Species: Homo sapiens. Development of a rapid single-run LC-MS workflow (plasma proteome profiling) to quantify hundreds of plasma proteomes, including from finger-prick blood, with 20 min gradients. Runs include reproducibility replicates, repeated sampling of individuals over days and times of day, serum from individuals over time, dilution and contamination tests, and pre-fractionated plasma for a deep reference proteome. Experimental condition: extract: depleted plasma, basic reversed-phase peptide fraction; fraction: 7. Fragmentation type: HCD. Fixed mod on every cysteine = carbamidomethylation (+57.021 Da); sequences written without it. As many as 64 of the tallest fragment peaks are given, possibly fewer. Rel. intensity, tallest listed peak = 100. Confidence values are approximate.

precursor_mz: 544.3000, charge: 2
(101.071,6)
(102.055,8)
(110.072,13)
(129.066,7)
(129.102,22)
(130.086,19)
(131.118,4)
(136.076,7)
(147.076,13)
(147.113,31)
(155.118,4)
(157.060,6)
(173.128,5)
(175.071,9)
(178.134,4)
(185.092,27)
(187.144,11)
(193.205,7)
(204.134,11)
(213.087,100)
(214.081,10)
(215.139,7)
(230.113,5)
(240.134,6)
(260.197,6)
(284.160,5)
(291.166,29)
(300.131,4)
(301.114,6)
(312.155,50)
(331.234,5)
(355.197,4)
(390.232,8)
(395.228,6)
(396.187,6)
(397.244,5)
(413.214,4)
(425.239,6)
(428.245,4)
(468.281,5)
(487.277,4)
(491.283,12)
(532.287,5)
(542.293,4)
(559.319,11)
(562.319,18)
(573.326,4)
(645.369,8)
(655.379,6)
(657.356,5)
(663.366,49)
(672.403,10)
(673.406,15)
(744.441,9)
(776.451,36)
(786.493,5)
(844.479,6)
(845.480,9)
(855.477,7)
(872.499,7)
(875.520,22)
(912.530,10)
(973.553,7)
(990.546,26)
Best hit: PDVLTATVSGK
Estimated probability: 90%
Runners-up: n/a
Modified residues: none
Molecular formula: C47H82N12O17
Intensity explained: 63%
Backbone bonds with an ion: 10 of 10
Source protein: Inter-alpha-trypsin inhibitor heavy chain H4 (ITIH4, Q14624)
Position in protein: 502-512
Order not fixed by the main ion series: none
Ions assigned:
mz,ion
147.113,y1
204.134,y2
291.166,y3
390.232,y4
491.283,y5
562.319,y6
663.366,y7
776.451,y8
875.520,y9
990.546,y10
213.087,b2
312.155,b3
425.239,b4
129.102,y1-H2O
130.086,y1-NH3
185.092,a2
284.160,a3
397.244,a4
187.144,internal LT-CO
215.139,internal LT